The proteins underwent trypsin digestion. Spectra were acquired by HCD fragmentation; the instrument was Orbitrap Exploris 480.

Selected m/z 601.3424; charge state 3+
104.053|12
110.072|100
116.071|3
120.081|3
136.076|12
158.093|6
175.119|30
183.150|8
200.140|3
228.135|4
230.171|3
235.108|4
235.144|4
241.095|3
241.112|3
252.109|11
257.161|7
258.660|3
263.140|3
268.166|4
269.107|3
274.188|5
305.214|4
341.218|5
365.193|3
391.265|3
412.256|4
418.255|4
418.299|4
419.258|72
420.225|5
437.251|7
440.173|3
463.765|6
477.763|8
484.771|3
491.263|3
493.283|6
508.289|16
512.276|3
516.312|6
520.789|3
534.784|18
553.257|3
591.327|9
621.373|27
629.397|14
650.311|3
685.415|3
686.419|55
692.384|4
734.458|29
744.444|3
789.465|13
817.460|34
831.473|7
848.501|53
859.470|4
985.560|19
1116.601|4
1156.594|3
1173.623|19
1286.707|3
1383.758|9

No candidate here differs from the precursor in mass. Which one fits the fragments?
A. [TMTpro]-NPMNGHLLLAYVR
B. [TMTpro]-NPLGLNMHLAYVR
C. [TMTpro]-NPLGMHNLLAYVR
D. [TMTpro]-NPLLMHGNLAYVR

C.

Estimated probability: 0.99
Fragment ions: immonium M (104.053), immonium H (110.072), immonium Y (136.076), y1-NH3 (158.093), y1 (175.119), internal NL-CO (200.140), internal NL (228.135), internal AY (235.108), internal YV-CO (235.144), internal MH-CO (241.112), internal HN (252.109), y2-NH3 (257.161), internal YV (263.140), internal PLG (268.166), internal MH (269.107), y2 (274.188), tag ion (305.214), internal NLL (341.218), internal HNL (365.193), a1 (391.265), internal NLLA (412.256), b1 (419.258), y3-NH3 (420.225), y3 (437.251), internal GMHN (440.173), b6²⁺ (477.763), y8-NH3²⁺ (484.771), y4-NH3 (491.263), y8²⁺ (493.283), y4 (508.289), b2 (516.312), b7²⁺ (534.784), b8²⁺ (591.327), y5 (621.373), b3 (629.397), internal PLGMHN (650.311), b4 (686.419), y12²⁺ (692.384), y6 (734.458), a5 (789.465), b5 (817.460), y7-NH3 (831.473), y7 (848.501), y8 (985.560), y9 (1116.601), y10-NH3 (1156.594), y10 (1173.623), y11 (1286.707), y12 (1383.758)